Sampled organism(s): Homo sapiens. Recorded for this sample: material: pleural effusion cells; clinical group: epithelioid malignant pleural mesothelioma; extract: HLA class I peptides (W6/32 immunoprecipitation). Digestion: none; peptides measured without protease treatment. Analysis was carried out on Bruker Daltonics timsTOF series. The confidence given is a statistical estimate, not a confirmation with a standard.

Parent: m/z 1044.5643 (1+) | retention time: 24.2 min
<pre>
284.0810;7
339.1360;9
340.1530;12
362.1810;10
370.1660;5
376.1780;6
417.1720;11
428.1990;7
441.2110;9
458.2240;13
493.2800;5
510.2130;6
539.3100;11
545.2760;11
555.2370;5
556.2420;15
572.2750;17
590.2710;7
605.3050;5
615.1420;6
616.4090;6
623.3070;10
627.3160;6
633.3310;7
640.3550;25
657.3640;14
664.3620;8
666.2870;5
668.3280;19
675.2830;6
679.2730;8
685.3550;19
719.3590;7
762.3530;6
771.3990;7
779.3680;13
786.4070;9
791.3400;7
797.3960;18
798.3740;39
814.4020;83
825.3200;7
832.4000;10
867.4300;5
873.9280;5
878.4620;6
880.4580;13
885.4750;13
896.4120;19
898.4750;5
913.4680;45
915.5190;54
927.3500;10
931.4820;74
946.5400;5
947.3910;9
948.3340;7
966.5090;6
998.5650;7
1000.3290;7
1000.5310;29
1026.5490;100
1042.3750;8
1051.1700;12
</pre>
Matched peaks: {"441.2110": "b4-NH3", "458.2240": "internal TNIE", "572.2750": "b5", "657.3640": "a6", "668.3280": "b6-NH3", "685.3550": "b6", "786.4070": "a7", "814.4020": "b7", "885.4750": "a8", "913.4680": "b8", "915.5190": "y8", "1026.5490": "prec-H2O"}
Plausible peptides: {"ERATNIEVL": "99%"}
Modifications: none
Elemental formula: C44H77N13O16
Calculated mass: 1043.5611 Da
Mass error: -3.9 ppm
Matched intensity: 41%
Bond coverage: 5 of 8
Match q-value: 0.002
Protein match: Cold shock domain-containing protein E1 (CSDE1, O75534)
Position in protein: 329-337
Organism: Homo sapiens
Measured neutral mass: 1043.557 Da